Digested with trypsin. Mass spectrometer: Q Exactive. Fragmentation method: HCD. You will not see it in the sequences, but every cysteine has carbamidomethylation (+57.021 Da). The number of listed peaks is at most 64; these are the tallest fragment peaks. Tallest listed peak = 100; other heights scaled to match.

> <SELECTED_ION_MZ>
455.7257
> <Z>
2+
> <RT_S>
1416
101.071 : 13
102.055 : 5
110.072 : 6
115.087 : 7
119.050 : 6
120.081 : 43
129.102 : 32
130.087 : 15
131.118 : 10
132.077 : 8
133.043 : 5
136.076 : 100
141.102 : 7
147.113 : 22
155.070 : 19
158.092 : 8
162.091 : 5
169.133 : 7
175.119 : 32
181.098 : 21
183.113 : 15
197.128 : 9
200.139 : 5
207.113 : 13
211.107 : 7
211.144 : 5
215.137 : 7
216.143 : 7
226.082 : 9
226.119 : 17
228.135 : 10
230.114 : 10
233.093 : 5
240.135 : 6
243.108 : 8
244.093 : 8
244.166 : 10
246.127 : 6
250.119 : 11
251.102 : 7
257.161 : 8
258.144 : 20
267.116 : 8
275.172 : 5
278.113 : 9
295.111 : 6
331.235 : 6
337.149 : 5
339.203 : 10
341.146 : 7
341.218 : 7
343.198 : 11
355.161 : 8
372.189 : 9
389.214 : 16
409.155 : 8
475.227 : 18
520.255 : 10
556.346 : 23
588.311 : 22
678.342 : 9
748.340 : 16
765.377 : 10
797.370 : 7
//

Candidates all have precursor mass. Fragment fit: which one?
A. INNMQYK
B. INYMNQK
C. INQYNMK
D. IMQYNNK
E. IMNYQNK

B
Matching b and y ions: 3 for A, 5 for B, 3 for C, 2 for D and 3 for E.

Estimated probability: 0.99
Fragment matches: 147.113 (y1); 275.172 (y2); 389.214 (y3); 520.255 (y4); 228.135 (b2); 129.102 (y1-H2O); 130.087 (y1-NH3); 257.161 (y2-H2O); 258.144 (y2-NH3); 372.189 (y3-NH3); 211.107 (b2-NH3); 200.139 (a2); 409.155 (int(NYM)); 101.071 (imm Q); 136.076 (imm Y)